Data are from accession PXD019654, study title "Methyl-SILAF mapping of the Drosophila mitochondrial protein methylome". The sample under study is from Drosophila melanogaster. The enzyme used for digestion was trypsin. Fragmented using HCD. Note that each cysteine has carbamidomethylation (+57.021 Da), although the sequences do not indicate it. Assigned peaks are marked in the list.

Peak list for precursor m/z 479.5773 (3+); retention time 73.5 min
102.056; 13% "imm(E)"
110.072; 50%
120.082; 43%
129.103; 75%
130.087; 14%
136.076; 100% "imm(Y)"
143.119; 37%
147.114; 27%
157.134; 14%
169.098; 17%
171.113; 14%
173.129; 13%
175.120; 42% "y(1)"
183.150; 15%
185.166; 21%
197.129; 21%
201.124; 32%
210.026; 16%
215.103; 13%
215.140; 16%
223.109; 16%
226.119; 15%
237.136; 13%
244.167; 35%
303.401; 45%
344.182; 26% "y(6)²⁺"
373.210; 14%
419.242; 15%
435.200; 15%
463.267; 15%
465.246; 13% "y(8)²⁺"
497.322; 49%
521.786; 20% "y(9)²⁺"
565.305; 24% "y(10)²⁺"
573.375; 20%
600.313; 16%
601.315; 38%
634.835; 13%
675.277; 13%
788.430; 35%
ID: GSYSLIEPDGSRR [90%]
Mods: none
Theoretical neutral mass: 1435.7056 Da
Mass error: +3.1 ppm
Bonds covered: 5 of 12
Protein match: Cuticular protein 64Ad (Cpr64Ad, Q9VZF9)
Taxon: Drosophila melanogaster
Residues the ladder does not order: G1-Y3, I6-E7, P8-R12